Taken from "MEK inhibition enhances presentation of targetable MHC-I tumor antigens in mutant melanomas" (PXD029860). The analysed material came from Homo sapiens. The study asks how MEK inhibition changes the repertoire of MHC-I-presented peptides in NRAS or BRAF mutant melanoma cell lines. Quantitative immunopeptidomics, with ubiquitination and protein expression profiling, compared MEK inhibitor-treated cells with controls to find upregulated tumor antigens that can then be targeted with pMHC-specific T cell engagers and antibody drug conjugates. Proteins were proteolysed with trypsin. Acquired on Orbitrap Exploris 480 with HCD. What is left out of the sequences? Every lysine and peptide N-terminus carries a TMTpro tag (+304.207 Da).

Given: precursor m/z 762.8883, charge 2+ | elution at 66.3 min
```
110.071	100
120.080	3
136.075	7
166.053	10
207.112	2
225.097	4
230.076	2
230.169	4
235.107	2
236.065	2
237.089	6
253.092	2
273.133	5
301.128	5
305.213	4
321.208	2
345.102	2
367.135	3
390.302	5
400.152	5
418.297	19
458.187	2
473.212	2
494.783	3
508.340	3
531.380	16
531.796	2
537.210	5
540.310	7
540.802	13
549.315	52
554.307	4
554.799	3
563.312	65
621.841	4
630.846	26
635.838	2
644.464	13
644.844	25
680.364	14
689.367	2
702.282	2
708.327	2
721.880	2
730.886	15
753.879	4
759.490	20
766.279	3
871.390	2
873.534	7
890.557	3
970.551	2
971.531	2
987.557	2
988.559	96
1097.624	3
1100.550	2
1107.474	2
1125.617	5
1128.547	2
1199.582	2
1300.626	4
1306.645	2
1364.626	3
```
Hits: {"ILLDNDHYAM(+15.99)": 0.99}
Calculated mass: 1523.7615 Da
Share of listed intensity explained: 77%
Bonds covered: 9 of 9
From protein: Lon protease homolog 2, peroxisomal (LONP2, Q86WA8)
Species: Homo sapiens
Peptide ends: one end was not made by the enzyme
Fragment ions: 166.05 y(1), 237.09 y(2), 400.15 y(3), 537.21 y(4), 766.28 y(6), 1107.47 y(9), 418.30 b(1), 531.38 b(2), 644.46 b(3), 759.49 b(4), 873.53 b(5), 988.56 b(6), 1125.62 b(7), 563.31 b(7) 2+, 644.84 b(8) 2+, 680.36 b(9) 2+, 473.21 y(4)-CH4SO, 702.28 y(6)-CH4SO, 970.55 b(6)-H2O, 971.53 b(6)-NH3, 554.31 b(7)-H2O 2+, 554.80 b(7)-NH3 2+, 635.84 b(8)-H2O 2+, 390.30 a(1), 1097.62 a(7), 730.89 precursor-CH4SO 2+, 753.88 precursor-H2O 2+, 207.11 int(YA-CO), 225.10 int(DH-CO), 230.08 int(DN), 235.11 int(YA), 253.09 int(DH), 273.13 int(HY-CO), 301.13 int(HY), 345.10 int(DND), 367.14 int(NDH), 458.19 int(LDND), 110.07 H immonium, 136.08 Y immonium, 305.21 whole tag